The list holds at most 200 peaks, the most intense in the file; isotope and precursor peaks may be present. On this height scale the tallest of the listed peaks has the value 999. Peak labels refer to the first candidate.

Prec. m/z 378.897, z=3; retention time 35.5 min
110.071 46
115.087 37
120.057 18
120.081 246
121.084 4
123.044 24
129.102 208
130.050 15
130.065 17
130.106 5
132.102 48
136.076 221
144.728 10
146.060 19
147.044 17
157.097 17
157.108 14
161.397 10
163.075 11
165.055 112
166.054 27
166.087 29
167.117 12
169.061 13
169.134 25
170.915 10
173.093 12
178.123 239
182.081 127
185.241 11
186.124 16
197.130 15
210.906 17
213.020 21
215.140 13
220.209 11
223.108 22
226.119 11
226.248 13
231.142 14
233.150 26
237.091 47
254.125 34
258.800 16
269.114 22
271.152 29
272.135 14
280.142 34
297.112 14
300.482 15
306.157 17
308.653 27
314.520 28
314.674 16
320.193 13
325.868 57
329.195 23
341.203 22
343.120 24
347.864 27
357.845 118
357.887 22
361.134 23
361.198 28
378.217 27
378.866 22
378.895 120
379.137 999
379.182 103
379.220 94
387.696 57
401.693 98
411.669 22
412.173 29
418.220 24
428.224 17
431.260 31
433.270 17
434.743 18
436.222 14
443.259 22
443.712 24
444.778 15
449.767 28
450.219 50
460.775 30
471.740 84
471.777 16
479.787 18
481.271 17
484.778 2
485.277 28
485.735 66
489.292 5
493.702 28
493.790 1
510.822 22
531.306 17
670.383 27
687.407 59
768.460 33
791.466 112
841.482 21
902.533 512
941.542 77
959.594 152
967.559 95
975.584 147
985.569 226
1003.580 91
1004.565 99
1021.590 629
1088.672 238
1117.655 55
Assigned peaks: y1 +L 132.102 | y2 +T 233.150 | y8^2+ 510.822 | b2 +NR 271.152 | b3 +F 418.220 | b4 +L 531.306 | b5 +R 687.407 | b7 +SK 902.533 | b8 +T 1003.580 | y2-H2O 215.140 | b2-NH3 254.125 | b5-NH3 670.383 | b7-NH3^2+ 443.259 | b8-H2O 985.569 | a8 975.584 | precursor^3+ 378.895 | immonium F 120.081 | immonium F isotope 121.084
Rank 1: NRFLRSKTL
Confidence: very high, 99%
Molecular formula: C50H87N17O13
Share of listed intensity explained: 23%
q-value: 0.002
From protein: Alpha-N-acetylgalactosaminide alpha-2,6-sialyltransferase 1 (ST6GALNAC1, Q9NSC7)
Residues: 501-509
Species: Homo sapiens
Measured neutral mass: 1133.669 Da
Stretches of unproven order: S6-K7

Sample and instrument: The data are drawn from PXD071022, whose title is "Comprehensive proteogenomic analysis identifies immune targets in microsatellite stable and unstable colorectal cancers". Sample source (organism): Homo sapiens. Sample details: material: primary tumor tissue (colon); clinical group: colorectal adenocarcinoma; extract: HLA class I peptides (W6/32 immunoprecipitation). No digest: the peptides were measured without adding a protease. Instrument: Orbitrap Ascend.